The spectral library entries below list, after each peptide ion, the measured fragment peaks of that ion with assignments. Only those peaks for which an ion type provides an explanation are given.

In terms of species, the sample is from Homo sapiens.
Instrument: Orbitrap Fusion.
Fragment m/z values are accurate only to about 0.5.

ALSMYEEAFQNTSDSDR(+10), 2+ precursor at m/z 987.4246
157.1 389 a2
185.1 999 y1 or b2
254.1 504 b3-H2O
272.1 684 b3
385.2 187 b4-H2O
387.1 743 y3
502.3 151 y4
589.2 286 y5
690.3 255 y6
804.3 545 y7
805.3 272 y7 13C
915.3 272 y8-NH3
916.3 195 y8-NH3 13C
932.4 512 y8
1079.4 878 y9
1133.4 149 y10-NH3
1150.4 772 y10
1262.4 206 y11-NH3
1263.4 158 y11-NH3 13C
1279.5 442 y11
1391.4 227 y12-NH3
1392.4 145 y12-NH3 13C
1408.4 390 y12
1571.6 196 y13
Posterior probability: 0.99

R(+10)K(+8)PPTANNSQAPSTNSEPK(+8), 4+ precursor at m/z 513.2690
252.1 783 y2
286.2 225 b2-NH3
363.2 213 y3-H2O
400.3 409 b3
468.3 280 y4
556.7 496 b10^2+
577.7 248 y11^2+
770.4 506 y7
867.3 999 y8
868.4 369 y8 13C
Posterior probability: 0.99

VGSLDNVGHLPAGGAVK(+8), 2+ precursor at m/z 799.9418
137.1 283 y1-H2O
155.1 236 y1
157.1 92 b2
226.1 104 b3-H2O
244.1 154 b3
254.2 173 y2
329.2 115 a4
357.2 142 b4
439.2 146 y5
472.3 91 b5
510.3 84 y6
569.2 129 b6-NH3
586.3 88 b6
607.4 999 y7
608.3 389 y7 13C
685.4 83 b7
720.4 319 y8
721.5 164 y8 13C
791.1 123 precursor-H2O^2+
851.4 95 a9
857.4 163 y9
858.4 101 y9 13C
879.4 274 b9
914.5 570 y10
915.5 335 y10 13C
964.5 94 a10
992.5 236 b10
993.4 179 b10 13C
1013.6 120 y11
1014.5 95 y11 13C
1127.6 124 y12
1128.6 101 y12 13C
1242.6 133 y13
1243.6 105 y13 13C
Posterior probability: 0.99

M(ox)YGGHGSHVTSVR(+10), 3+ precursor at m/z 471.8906
136.1 486 imm Y
167.1 241 y1-H2O
185.1 692 y1
282.1 179 b8^3+ or b5^2+
283.1 406 a2
353.9 371 b7^2+
371.2 248 y3
495.4 423 y9^2+
552.3 843 y11^2+
571.4 999 y5
572.2 235 y5 13C
708.4 364 y6
795.4 238 y7
852.4 632 y8
853.3 191 y8 13C
Posterior probability: 0.99

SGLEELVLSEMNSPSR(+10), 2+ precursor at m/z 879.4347
185.1 168 y1
258.1 182 b3
351.1 89 y3-H2O
369.2 250 y3
387.1 112 b4
456.2 145 y4
488.2 88 a5
498.2 161 b5-H2O
516.2 181 b5
570.2 118 y5
629.3 206 b6
700.4 96 a7
701.3 241 y6
702.3 96 y6 13C
728.2 165 b7
830.4 370 y7
831.4 216 y7 13C
917.3 703 y8
918.3 342 y8 13C
1012.4 79 y9-H2O
1030.4 999 y9
1031.4 531 y9 13C
1129.5 575 y10
1130.5 328 y10 13C
1242.5 294 y11
1243.6 171 y11 13C
1371.5 151 y12 or b13-H2O
Posterior probability: 0.99